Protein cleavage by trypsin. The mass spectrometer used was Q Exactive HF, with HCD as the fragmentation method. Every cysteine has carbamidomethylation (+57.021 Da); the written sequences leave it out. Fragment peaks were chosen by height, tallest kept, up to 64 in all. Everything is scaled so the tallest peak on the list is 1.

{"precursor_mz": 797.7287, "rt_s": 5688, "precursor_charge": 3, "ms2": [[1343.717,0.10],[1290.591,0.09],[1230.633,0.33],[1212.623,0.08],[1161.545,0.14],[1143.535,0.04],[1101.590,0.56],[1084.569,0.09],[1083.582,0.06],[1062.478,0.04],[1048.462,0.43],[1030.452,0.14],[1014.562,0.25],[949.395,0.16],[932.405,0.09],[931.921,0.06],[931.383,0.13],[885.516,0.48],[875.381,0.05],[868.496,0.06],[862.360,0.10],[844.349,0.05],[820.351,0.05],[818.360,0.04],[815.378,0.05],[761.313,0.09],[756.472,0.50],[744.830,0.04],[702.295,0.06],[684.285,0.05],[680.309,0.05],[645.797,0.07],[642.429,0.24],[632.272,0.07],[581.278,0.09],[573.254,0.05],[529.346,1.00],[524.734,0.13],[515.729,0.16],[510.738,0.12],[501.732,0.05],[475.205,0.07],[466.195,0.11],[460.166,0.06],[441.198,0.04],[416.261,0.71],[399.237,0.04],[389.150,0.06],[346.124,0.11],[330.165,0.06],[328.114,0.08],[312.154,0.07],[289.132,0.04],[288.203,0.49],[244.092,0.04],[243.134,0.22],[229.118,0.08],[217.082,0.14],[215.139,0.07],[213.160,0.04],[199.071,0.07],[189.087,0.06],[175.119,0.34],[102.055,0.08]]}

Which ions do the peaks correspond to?
- immonium E, 102.06
- y1, 175.12
- int TS, 189.09
- int ES-18, 199.07
- int VL, 213.16
- int LE-28, 215.14
- int ES, 217.08
- b2, 229.12
- int LE, 243.13
- int EN, 244.09
- y2, 288.20
- int CK, 289.13
- int LES-18, 312.15
- int DET-18, 328.11
- int LES, 330.17
- int DET, 346.12
- b3, 389.15
- y3-17, 399.24
- y3, 416.26
- int SEEN, 460.17
- b8-18^2, 466.20
- b8^2, 475.21
- b9-18^2, 515.73
- b9^2, 524.73
- y4, 529.35
- b10^2, 581.28
- b5, 632.27
- y5, 642.43
- b11^2, 645.80
- b12-18^2, 680.31
- b13-18^2, 744.83
- y6, 756.47
- b6, 761.31
- b14^2, 818.36
- b7-18, 844.35
- b7, 862.36
- y7-17, 868.50
- b15^2, 875.38
- y7, 885.52
- b8-18, 931.38
- b16^2, 931.92
- b8, 949.40
- y8, 1014.56
- b9-18, 1030.45
- b9, 1048.46
- y9-18, 1083.58
- y9-17, 1084.57
- y9, 1101.59
- b10-18, 1143.54
- b10, 1161.55
- y10-18, 1212.62
- y10, 1230.63
- b11, 1290.59
- y11, 1343.72

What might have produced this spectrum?
LDCKDETSVLESEENILQLR (near certain, 99%)